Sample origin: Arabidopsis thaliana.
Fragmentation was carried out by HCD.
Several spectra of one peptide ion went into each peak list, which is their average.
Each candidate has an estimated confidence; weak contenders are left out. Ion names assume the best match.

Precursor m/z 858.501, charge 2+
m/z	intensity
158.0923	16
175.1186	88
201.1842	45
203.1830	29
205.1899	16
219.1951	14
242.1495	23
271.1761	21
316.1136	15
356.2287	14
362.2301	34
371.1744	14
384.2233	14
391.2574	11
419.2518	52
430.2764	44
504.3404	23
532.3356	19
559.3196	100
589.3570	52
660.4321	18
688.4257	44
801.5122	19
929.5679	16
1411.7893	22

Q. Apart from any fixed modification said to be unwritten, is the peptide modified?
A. Yes, as follows: an iTRAQ 8-plex tag on the N-terminus.

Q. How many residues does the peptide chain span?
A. It contains 14 residues.

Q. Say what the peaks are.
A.
| m/z | ion |
|---|---|
| 175.1186 | y1 +R |
| 430.2764 | y4 +AAL |
| 559.3196 | y5 +E |
| 362.2301 | b1 +(+304.21)-G |
| 419.2518 | b2 +G |
| 532.3356 | b3 +I |
| 589.3570 | b4 +G |
| 688.4257 | b5 +V |
| 801.5122 | b6 +I |
| 929.5679 | b7 +Q |
| 158.0923 | y1-NH3 |
| 271.1761 | y2-NH3 |
| 1411.7893 | b12-NH3 |
| 391.2574 | a2 |
| 504.3404 | a3 |
| 660.4321 | a5 |
| 242.1495 | internal IQ |
| 316.1136 | internal DEA |

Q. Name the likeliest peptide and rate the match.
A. (+304.21)-GGIGVIQIDEAALR, 99%

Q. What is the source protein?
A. 5-methyltetrahydropteroyltriglutamate--homocysteine methyltransferase 1 (MS1, O50008), residues 597 to 610; number of other genes with the same peptide: 1.

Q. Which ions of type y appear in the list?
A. y1, y4 and y5.